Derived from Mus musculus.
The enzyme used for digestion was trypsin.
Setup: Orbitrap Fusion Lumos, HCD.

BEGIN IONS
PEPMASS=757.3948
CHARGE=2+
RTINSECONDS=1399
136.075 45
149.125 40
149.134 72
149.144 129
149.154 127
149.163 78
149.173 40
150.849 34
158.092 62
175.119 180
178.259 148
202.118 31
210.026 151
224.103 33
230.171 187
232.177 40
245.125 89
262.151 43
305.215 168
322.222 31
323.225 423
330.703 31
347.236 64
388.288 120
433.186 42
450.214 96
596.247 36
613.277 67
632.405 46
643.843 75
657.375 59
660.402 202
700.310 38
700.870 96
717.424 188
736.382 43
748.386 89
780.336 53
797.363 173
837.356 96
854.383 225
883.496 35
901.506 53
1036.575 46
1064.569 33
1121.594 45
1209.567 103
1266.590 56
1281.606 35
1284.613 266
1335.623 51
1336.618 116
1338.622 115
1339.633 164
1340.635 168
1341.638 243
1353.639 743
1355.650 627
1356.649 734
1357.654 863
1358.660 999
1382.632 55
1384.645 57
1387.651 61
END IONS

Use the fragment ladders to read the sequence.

The precursor is at m/z 757.3948, its charge is 2+, and its neutral mass is 1512.775 Da.

The y-ion series, read from the C-terminus, with a start of 19.018 (water plus a proton):
y1 175.119: +156.101 = R
y2 262.151: +87.032 = S
y4 450.214: +188.063 = possibly G + M, or S + T (order not shown)
y5 613.277: +163.063 = Y
y6 700.310: +87.033 = S
y7 797.363: +97.053 = P
y8 854.383: +57.020 = G
MH+ minus the last y ion: 659.40 = an unread stretch

b ions read from the N-terminal end; the starting point is a proton (1.007):
b(n) 660.402: +659.395 = an unread stretch
b(n) 717.424: +57.022 = G
b(n) 901.506: +184.082 = possibly P + S (order not shown)
b(n) 1064.569: +163.063 = Y
b(n) 1121.594: +57.025 = G
Delta mass, final b ion to full peptide (MH+ minus water): 374.18 = an unread stretch

Joining the ladders at b 1121.594 and y 262.151: 131.04 = M

These steps get as far as [659.395]GPSYGMSR, leaving the gaps open.

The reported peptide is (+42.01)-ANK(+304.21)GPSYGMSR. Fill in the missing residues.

(+42.01)-ANK(+304.21) accounts for the 659.395 gap (calc. 659.393).
The whole peptide comes to 1512.768 Da, against 1512.775 measured.

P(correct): 0.99
What each peak is: 854.383 y(8)+, 660.402 b(3)+, 717.424 b(4)+, 175.119 y(1)+, 797.363 y(7)+, 305.215 intact tag, 450.214 y(4)+, 837.356 y(8)-NH3+, 700.870 y(10)++, 245.125 y(2)-NH3+, 748.386 precursor-H2O++, 643.843 y(9)++, 613.277 y(5)+, 158.092 y(1)-NH3+, 901.506 b(6)+, 780.336 y(7)-NH3+, 632.405 a(3)+, 1036.575 a(7)+, 136.075 Y immonium, 1121.594 b(8)+, 262.151 y(2)+, 433.186 y(4)-NH3+, 700.310 y(6)+, 596.247 y(5)-NH3+, 883.496 b(6)-H2O+, 1064.569 b(7)+